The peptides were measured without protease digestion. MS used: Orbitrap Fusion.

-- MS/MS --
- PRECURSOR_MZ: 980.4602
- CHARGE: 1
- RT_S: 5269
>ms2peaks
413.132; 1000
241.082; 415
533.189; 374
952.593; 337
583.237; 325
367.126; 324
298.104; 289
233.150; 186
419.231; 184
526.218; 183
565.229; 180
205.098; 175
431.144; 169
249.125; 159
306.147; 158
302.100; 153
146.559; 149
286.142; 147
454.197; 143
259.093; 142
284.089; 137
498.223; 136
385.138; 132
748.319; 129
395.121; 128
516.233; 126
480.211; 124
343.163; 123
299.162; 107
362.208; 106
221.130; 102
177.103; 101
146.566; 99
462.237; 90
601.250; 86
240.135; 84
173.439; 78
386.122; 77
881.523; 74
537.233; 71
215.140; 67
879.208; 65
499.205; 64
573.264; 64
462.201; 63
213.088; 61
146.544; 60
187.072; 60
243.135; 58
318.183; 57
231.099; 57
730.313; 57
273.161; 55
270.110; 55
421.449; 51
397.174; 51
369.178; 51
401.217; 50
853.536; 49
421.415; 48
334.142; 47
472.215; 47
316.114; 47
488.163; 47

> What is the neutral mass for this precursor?
979.453 Da = 1 × (m/z − 1.00728).

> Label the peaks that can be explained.
| m/z | ion |
|---|---|
| 233.150 | y2 |
| 259.093 | b2 |
| 316.114 | b3 |
| 431.144 | b4 |
| 601.250 | b6 |
| 748.319 | b7 |
| 215.140 | y2-H2O |
| 362.208 | y3-H2O |
| 419.231 | y4-H2O |
| 413.132 | b4-H2O |
| 526.218 | b5-H2O |
| 583.237 | b6-H2O |
| 730.313 | b7-H2O |
| 231.099 | a2 |
| 284.089 | int(EGD-H2O) |
| 286.142 | int(GDL) |
| 302.100 | int(EGD) |
| 306.147 | int(GFT) |
| 318.183 | int(LGF) |
| 343.163 | int(GDLG) |

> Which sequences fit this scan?
EEGDLGFTL
Probability correct: 0.99
Alternatives: -